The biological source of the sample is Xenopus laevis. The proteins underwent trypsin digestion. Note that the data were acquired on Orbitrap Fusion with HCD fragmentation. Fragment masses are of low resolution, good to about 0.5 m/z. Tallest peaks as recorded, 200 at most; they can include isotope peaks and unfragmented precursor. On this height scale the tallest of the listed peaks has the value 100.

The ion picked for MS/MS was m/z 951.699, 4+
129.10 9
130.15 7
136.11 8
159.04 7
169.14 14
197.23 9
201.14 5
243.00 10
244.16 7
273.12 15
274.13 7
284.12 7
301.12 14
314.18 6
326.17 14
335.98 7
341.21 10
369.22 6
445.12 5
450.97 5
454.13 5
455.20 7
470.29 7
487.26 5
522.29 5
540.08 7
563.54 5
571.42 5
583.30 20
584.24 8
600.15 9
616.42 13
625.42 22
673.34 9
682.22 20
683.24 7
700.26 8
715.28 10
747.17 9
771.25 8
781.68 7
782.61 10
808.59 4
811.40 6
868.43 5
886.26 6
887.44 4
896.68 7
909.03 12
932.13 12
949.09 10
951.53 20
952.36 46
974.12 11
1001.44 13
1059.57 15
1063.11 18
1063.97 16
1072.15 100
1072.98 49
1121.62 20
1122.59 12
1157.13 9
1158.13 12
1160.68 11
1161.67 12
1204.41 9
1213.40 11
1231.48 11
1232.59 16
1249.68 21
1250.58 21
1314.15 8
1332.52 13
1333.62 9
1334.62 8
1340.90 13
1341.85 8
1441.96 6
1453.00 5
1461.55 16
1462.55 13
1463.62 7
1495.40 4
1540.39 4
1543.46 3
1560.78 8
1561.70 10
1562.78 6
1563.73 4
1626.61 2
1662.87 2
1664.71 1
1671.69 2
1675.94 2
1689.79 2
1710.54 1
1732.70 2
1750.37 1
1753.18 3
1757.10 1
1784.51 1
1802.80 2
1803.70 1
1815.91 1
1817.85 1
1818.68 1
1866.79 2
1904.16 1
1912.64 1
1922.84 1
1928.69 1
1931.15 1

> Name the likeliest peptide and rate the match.
1. NWGSIKEAFSEIEAVPVEEQVETTETEATEEHGK - high

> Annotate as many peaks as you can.
129.10 y1-H2O; 159.04 immonium W; 273.12 a2; 284.12 b2-NH3; 301.12 b2; 341.21 y3; 445.12 b4; 450.97 y8++; 470.29 y4; 616.42 y11++ or b11-H2O++; 625.42 b11++; 682.22 y6-H2O or b12++; 700.26 y6; 715.28 y19+++; 771.25 y7; 868.43 b8-H2O; 886.26 b8; 974.12 y17++; 1001.44 y9; 1063.11 y19-H2O++; 1072.15 y19++; 1121.62 y20++; 1157.13 y21++; 1213.40 y11-H2O or y22-NH3++; 1231.48 y11; 1232.59 b11-NH3; 1249.68 b11; 1250.58 b11 13C; 1332.52 y12; 1333.62 y12 13C; 1453.00 b26++; 1461.55 y13; 1462.55 y13 13C; 1495.40 y27++; 1560.78 y14

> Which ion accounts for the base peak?
The peak at m/z 1072.15 is y19++: the last 19 residues (PVEEQVETTETEATEEHGK), charge 2+.

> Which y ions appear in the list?
y3, y4, y6, y7, y8, y9, y11, y12, y13, y14, y17, y19, y20, y21 and y27.